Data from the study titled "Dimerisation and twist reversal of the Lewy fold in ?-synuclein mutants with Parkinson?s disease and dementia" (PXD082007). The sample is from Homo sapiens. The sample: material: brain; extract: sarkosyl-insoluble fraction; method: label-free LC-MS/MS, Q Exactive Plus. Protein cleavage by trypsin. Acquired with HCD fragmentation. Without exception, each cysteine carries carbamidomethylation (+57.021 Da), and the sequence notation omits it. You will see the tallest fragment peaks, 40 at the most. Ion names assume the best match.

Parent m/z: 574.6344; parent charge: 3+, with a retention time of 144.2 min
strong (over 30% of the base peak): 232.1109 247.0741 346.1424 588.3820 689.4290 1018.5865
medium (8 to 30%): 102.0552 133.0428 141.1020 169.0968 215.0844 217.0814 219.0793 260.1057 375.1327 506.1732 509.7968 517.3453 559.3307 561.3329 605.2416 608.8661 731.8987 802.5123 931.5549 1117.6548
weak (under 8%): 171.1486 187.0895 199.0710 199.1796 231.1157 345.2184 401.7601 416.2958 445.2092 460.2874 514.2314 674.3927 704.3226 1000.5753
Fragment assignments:
y3: 416.2958
y4: 517.3453
y5: 588.3820
y6: 689.4290
y6++: 345.2184
y7: 802.5123
y7++: 401.7601
y8: 931.5549
y9: 1018.5865
y9++: 509.7968
y10: 1117.6548
y10++: 559.3307
y11++: 608.8661
y13++: 731.8987
b2: 260.1057
b3: 375.1327
b4: 506.1732
b5: 605.2416
y9-H2O: 1000.5753
a1: 133.0428
a2: 232.1109
SE-H2O internal: 199.0710
SE internal: 217.0814
DM-CO internal: 219.0793
MV internal: 231.1157
DM internal: 247.0741
VDM internal: 346.1424
VDMV internal: 445.2092
imm(E): 102.0552
Candidates:
- CVDMVVSELTATIRK	firm, 99%
Error: -2.2 ppm | Intensity explained: 88% | Source protein: Isoform 2 of Dynamin-1 (DNM1, Q05193-2) | Protein positions: 427-441 | Species: Homo sapiens | Observed mass: 1720.881 Da